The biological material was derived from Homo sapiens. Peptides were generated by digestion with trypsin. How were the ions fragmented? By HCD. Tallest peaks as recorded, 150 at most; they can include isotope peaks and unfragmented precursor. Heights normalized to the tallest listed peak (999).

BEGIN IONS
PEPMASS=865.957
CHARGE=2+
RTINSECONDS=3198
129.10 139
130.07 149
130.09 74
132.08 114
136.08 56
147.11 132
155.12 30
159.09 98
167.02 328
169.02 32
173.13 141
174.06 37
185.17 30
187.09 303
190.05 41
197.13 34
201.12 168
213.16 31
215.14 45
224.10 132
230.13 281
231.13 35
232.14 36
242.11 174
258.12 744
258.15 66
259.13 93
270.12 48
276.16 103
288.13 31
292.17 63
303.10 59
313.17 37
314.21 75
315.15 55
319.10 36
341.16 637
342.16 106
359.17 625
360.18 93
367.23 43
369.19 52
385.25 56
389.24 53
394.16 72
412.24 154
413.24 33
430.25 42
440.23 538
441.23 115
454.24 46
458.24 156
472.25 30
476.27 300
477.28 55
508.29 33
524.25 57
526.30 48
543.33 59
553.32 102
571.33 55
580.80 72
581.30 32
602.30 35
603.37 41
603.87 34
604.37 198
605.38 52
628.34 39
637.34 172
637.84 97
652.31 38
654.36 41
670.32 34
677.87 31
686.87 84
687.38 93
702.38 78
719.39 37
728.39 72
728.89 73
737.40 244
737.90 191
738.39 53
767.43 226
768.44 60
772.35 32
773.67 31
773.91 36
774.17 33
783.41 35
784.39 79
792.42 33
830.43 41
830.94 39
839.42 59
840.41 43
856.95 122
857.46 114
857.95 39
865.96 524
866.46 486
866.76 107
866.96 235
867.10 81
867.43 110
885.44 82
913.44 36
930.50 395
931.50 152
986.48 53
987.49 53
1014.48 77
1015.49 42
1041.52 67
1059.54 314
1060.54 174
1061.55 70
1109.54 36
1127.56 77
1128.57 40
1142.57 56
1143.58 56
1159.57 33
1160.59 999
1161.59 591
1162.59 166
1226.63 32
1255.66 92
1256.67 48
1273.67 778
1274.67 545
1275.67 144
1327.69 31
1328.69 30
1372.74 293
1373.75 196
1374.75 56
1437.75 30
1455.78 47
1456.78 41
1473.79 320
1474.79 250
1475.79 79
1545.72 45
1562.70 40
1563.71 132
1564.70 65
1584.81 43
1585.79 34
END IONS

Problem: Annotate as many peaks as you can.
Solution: [(147.11, "y1+ +K"), (276.16, "y2+ +E"), (389.24, "y3+ +L"), (476.27, "y4+ +S"), (604.37, "y5+ +K"), (767.43, "y6+ +Y"), (930.50, "y7+ +Y"), (1059.54, "y8+ +E"), (1160.59, "y9+ +T"), (580.80, "y9++"), (1273.67, "y10+ +L"), (637.34, "y10++"), (1372.74, "y11+ +V"), (686.87, "y11++"), (1473.79, "y12+ +T"), (737.40, "y12++"), (830.43, "y13++ +W"), (258.12, "b2+ +AW"), (359.17, "b3+ +T"), (458.24, "b4+ +V"), (571.33, "b5+ +L"), (1584.81, "b13+"), (129.10, "y1-H2O+"), (130.09, "y1-NH3+"), (258.15, "y2-H2O+"), (1041.52, "y8-H2O+"), (1142.57, "y9-H2O+"), (1255.66, "y10-H2O+"), (628.34, "y10-H2O++"), (677.87, "y11-H2O++"), (1455.78, "y12-H2O+"), (341.16, "b3-H2O+"), (440.23, "b4-H2O+"), (553.32, "b5-H2O+"), (654.36, "b6-H2O+"), (783.41, "b7-H2O+"), (1109.54, "b9-H2O+"), (1437.75, "b12-H2O+"), (784.39, "b13-NH3++"), (230.13, "a2+"), (430.25, "a4+"), (543.33, "a5+"), (856.95, "p-H2O++"), (865.96, "p++"), (173.13, "int(TV-CO)"), (185.17, "int(VL-CO)"), (197.13, "int(LT-H2O)"), (201.12, "int(TV)"), (213.16, "int(VL)"), (215.14, "int(LT)"), (270.12, "int(WT-H2O)"), (288.13, "int(WT)"), (292.17, "int(YK)"), (314.21, "int(TVL)"), (394.16, "int(TEY)"), (136.08, "immonium Y"), (159.09, "immonium W"), (231.13, "a2+ isotope"), (259.13, "b2+ isotope"), (342.16, "b3-H2O+ isotope"), (360.18, "b3+ isotope"), (441.23, "b4-H2O+ isotope"), (477.28, "y4+ isotope"), (581.30, "y9++ isotope"), (605.38, "y5+ isotope"), (637.84, "y10++ isotope"), (687.38, "y11++ isotope"), (737.90, "y12++ isotope"), (768.44, "y6+ isotope"), (830.94, "y13++ isotope"), (857.46, "p-H2O++ isotope"), (857.95, "p-H2O++ 2nd isotope"), (866.46, "p++ isotope"), (866.96, "p++ 2nd isotope"), (931.50, "y7+ isotope"), (1060.54, "y8+ isotope"), (1061.55, "y8+ 2nd isotope"), (1143.58, "y9-H2O+ isotope"), (1161.59, "y9+ isotope"), (1162.59, "y9+ 2nd isotope"), (1256.67, "y10-H2O+ isotope"), (1274.67, "y10+ isotope"), (1275.67, "y10+ 2nd isotope"), (1373.75, "y11+ isotope"), (1374.75, "y11+ 2nd isotope"), (1456.78, "y12-H2O+ isotope"), (1474.79, "y12+ isotope"), (1475.79, "y12+ 2nd isotope")]

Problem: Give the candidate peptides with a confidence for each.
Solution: AWTVLTEYYKSLEK
Match confidence: 0.99

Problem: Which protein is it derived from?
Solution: Bifunctional 3'-phosphoadenosine 5'-phosphosulfate synthase 1 (PAPSS1, O43252), residues 610 to 623.